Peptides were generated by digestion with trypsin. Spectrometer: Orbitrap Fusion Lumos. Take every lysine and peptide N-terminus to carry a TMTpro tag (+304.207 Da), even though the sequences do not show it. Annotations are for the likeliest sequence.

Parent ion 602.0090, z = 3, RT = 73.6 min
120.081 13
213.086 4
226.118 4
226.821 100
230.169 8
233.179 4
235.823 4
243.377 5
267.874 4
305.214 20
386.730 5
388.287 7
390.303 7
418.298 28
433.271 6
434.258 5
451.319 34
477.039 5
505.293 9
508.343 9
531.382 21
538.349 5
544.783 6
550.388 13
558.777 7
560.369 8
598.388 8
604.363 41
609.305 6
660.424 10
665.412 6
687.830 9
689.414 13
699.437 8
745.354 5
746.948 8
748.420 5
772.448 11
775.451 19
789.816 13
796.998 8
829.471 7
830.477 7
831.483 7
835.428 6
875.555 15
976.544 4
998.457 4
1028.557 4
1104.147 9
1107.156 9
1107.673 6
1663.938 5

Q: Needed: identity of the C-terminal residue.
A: Lysine [K].

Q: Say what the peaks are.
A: 120.081 [imm(F)], 226.118 [internal-PAG], 305.214 [intact tag], 434.258 [b1], 451.319 [y1], 505.293 [b2], 598.388 [y2], 604.363 [b3], 699.437 [y3], 772.448 [b5], 829.471 [b6], 830.477 [b6+i], 831.483 [b6+2i], 976.544 [b7]

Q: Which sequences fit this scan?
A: EAVPAGFETFK, 99%